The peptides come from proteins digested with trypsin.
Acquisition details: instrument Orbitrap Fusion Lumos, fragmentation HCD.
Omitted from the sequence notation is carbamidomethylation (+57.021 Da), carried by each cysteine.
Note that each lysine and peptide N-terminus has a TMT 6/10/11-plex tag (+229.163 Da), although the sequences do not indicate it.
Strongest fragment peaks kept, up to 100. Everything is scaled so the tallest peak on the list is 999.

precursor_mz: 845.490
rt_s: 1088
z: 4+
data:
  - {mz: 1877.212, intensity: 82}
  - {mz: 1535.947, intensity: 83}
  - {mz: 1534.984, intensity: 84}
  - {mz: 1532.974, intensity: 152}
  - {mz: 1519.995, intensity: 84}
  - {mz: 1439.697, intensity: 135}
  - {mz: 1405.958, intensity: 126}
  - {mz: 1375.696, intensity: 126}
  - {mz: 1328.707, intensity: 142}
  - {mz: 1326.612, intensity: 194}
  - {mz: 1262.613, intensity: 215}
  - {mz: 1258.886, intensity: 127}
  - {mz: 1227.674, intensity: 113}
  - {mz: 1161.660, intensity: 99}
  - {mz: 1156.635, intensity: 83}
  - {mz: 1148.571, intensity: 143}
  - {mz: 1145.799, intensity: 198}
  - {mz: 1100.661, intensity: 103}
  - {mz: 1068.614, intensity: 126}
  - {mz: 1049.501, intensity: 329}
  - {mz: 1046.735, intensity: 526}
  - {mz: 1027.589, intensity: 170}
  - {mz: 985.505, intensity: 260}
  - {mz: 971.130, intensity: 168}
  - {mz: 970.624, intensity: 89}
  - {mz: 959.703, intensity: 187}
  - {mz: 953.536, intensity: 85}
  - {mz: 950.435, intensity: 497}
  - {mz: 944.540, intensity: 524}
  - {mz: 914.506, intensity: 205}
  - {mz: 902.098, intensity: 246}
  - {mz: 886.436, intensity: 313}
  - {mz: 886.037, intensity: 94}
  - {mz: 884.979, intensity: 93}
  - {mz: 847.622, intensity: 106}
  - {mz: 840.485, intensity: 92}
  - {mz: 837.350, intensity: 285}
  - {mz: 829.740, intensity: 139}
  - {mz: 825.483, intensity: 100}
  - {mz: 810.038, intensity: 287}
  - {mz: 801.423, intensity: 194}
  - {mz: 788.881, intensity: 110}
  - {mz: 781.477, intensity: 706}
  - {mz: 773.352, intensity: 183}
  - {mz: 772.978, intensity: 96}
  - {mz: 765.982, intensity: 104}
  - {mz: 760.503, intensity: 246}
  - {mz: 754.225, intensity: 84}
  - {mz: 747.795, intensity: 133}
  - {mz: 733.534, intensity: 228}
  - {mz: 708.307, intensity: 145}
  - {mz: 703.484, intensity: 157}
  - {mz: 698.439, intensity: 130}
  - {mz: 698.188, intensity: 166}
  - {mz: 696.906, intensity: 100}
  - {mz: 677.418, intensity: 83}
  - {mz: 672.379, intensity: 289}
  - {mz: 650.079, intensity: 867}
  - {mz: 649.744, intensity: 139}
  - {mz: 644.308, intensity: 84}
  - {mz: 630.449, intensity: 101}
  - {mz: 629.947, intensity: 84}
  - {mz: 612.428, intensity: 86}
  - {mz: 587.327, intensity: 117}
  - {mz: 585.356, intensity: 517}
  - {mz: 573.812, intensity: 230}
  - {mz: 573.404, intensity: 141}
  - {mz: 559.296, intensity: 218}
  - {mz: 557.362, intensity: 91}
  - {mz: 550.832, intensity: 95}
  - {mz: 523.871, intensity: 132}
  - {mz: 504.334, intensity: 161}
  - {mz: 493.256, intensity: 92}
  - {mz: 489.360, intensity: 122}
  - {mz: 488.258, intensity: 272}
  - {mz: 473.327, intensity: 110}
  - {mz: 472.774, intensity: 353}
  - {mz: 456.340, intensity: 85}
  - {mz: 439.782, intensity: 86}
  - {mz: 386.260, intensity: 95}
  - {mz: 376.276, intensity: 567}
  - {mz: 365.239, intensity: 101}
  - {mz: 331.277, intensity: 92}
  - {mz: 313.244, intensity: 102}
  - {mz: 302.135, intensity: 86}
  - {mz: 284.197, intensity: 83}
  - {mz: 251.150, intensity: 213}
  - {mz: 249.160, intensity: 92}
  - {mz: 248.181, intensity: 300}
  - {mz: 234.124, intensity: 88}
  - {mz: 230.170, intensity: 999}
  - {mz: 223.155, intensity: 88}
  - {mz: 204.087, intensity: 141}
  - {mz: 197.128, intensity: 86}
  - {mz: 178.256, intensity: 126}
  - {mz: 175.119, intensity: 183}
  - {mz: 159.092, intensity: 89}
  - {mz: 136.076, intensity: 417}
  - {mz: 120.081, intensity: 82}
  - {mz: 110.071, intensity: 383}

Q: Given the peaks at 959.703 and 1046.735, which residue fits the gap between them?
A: The gap comes to 87.032. The residue that fits is serine (S), residue mass 87.032.

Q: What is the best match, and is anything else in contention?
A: {"M[Oxidation]TDDELVYNIHLAVNFLVSLLKK": "99%"}

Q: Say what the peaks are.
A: 376.276 y1; 733.534 y2; 959.703 y4; 1046.735 y5; 523.871 y5^2+; 1145.799 y6; 573.404 y6^2+; 1258.886 y7; 629.947 y7^2+; 1405.958 y8; 703.484 y8^2+; 1519.995 y9; 760.503 y9^2+; 810.038 y10^2+; 902.098 y12^2+; 970.624 y13^2+; 708.307 b4; 837.350 b5; 950.435 b6; 1049.501 b7; 1326.612 b9; 1439.697 b10; 788.881 b11^2+; 644.308 b4-CH4SO; 773.352 b5-CH4SO; 886.436 b6-CH4SO; 985.505 b7-CH4SO; 1148.571 b8-CH4SO; 1262.613 b9-CH4SO; 1375.696 b10-CH4SO; 284.197 internal-LAV; 110.071 H immonium; 120.081 F immonium; 136.076 Y immonium; 230.170 tag ion; 630.449 y7^2+ iso1; 971.130 y13^2+ iso1

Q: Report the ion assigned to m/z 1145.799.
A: mz=1145.799; ion=y6; description=the last 6 residues (VSLLKK), charge 1+

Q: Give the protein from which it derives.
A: Large ribosomal subunit protein uL1 (RPL10A, P62906, Homo sapiens), residues 174 to 196 (not unique: other genes encoding it, 4).